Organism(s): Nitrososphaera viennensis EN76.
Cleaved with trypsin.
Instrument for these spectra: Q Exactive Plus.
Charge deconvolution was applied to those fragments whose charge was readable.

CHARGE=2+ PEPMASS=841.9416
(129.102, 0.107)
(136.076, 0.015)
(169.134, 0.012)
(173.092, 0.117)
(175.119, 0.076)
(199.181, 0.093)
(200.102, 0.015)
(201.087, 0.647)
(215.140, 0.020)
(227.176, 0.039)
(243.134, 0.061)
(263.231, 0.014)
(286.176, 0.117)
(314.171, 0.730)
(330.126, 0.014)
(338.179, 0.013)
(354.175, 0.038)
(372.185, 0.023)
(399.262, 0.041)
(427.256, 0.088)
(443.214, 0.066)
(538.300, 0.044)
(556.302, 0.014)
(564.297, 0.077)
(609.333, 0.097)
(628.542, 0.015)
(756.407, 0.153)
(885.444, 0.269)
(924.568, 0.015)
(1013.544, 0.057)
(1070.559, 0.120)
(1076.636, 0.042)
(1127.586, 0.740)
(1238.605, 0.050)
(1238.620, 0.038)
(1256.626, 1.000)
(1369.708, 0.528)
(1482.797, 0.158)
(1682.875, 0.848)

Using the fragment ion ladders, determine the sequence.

Precursor m/z 841.9416, charge 2+, neutral mass 1681.869 Da.

y-ion series, C-terminus onward, starting at 19.018 (water plus a proton):
y1 175.119: +156.101 = R
y2 338.179: +163.060 = Y
y4 538.300: +200.121 = a gap that fits L/I + S, or T + V (order open)
y5 609.333: +71.033 = A
y6 756.407: +147.074 = F
y7 885.444: +129.037 = E
y8 1013.544: +128.100 = K
y9 1070.559: +57.015 = G
y10 1127.586: +57.027 = G
y11 1256.626: +129.040 = E
y12 1369.708: +113.082 = L/I
y13 1482.797: +113.089 = L/I
Remaining mass between the last y ion and MH+: 200.08 = a gap that fits A + E (order open)

With a proton (1.007) as the starting point, the b ladder from the N-terminus reads:
b2 201.087: +200.080 = a gap that fits A + E (order open)
b3 314.171: +113.084 = L/I
b4 427.256: +113.085 = L/I
b5 556.302: +129.046 = E

Partial sequence: <gap 200.080>LLEGGKEFA<gap 200.121>YR. I and L are not distinguished.

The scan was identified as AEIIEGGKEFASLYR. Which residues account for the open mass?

200.080 = AE (calculated 200.080)
200.121 = SL (calculated 200.116)
Its calculated mass is 1681.868 Da, and the precursor gives 1681.869.

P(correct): 99%
Assignments: 136.076 is Y immonium, 173.092 is a2, 175.119 is y1, 199.181 is int II-CO, 201.087 is b2, 215.140 is int EI-CO, 227.176 is int II, 243.134 is int EI, 286.176 is a3, 314.171 is b3, 338.179 is y2, 372.185 is int EGGK, 399.262 is a4, 427.256 is b4, 538.300 is y4, 556.302 is b5, 564.297 is y10^2, 609.333 is y5, 756.407 is y6, 885.444 is y7, 1013.544 is y8, 1070.559 is y9, 1127.586 is y10, 1238.620 is y11-H2O, 1256.626 is y11, 1369.708 is y12, 1482.797 is y13, 1682.875 is precursor